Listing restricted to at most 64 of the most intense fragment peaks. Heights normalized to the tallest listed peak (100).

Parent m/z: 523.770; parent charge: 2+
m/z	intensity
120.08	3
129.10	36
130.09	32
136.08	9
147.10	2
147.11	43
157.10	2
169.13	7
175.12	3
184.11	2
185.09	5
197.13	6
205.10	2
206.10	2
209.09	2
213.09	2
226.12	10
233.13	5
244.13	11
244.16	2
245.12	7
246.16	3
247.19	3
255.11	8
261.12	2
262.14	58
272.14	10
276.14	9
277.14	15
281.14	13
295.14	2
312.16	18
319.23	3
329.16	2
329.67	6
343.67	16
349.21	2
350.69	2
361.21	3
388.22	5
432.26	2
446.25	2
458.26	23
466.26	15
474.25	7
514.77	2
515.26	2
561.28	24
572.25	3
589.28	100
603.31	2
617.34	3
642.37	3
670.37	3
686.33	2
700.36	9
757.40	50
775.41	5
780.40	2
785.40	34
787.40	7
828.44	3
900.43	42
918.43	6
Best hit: DRGPYPVDK
P(correct): 99%
Runners-up: none found
Theoretical neutral mass: 1045.5193 Da; Share of listed intensity explained: 83%; Cleavages seen: 7 of 8; Measured neutral mass: 1045.525 Da; Order not shown by the fragments: P4-Y5
Labelled peaks:
129.10: y(1)-H2O
130.09: y(1)-NH3
136.08: Imm-Y
147.11: y(1)
169.13: internal-PV-CO
197.13: internal-PV
205.10: b(4)-NH3^2
233.13: internal-PY-CO
244.13: y(2)-H2O
245.12: y(2)-NH3
255.11: b(2)-NH3
261.12: internal-PY
262.14: y(2)
272.14: b(2)
295.14: b(5)^2
312.16: internal-PVD
329.16: b(3)
343.67: b(6)^2
350.69: y(6)-H2O^2
361.21: y(3)
458.26: y(4)
466.26: y(8)^2
474.25: internal-RGPY
514.77: precursor-H2O^2
561.28: a(5)
572.25: b(5)-NH3
589.28: b(5)
603.31: y(5)-H2O
686.33: b(6)
700.36: y(6)-H2O
757.40: a(7)
775.41: y(7)
785.40: b(7)
900.43: b(8)

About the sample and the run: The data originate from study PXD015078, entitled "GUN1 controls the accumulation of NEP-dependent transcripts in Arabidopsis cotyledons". Sample organism: Arabidopsis thaliana. The sample: strain: Col-0; genotype: wild type; material: seedlings (cotyledons); treatment: lincomycin; time: 6 days after sowing; extract: soluble protein fraction. enzyme=trypsin. Instrument: Q Exactive.